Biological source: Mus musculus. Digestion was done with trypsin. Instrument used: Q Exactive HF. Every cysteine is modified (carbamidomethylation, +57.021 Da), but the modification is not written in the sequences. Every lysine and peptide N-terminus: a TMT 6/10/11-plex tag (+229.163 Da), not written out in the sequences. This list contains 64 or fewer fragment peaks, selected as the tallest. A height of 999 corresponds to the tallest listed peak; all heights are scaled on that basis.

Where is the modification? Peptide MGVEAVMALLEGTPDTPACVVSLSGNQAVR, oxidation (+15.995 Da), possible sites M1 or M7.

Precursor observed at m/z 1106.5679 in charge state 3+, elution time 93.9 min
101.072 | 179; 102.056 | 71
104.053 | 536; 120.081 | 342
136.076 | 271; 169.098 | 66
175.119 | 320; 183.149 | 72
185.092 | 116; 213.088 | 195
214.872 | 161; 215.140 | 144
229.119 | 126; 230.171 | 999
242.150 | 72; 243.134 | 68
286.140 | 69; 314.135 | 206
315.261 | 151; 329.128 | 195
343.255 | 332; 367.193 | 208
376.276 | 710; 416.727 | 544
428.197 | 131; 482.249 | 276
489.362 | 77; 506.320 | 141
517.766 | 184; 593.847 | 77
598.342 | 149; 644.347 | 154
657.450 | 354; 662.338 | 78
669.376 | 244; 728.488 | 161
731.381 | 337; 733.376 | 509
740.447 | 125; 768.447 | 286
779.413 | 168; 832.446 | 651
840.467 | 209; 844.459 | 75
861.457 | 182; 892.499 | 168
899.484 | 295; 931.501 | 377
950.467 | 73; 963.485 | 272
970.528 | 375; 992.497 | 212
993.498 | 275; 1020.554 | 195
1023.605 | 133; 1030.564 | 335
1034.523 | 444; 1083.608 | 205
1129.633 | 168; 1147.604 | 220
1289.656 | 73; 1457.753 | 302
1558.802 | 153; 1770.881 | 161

Compatible with b4 at 662.338, b5 at 733.376 and b6 at 832.446: M1. Not compatible: M7. The site is M1, that is, M[Oxidation]GVEAVMALLEGTPDTPACVVSLSGNQAVR.

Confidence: almost certain, 99%
Peak assignments:
101.072: Q immonium
102.056: E immonium
104.053: M immonium
175.119: y1
230.171: cleaved tag
286.140: internal GVE
314.135: internal TPD
329.128: internal PAC
428.197: internal PACV
598.342: b4-CH4SO
644.347: y6
662.338: b4
669.376: b5-CH4SO
731.381: y7
733.376: b5
768.447: b6-CH4SO
832.446: b6
844.459: y8
899.484: b7-CH4SO
931.501: y9
963.485: b7
970.528: b8-CH4SO
1030.564: y10
1034.523: b8
1083.608: b9-CH4SO
1129.633: y11
1147.604: b9
1289.656: y12
1457.753: y14
1558.802: y15
1770.881: y17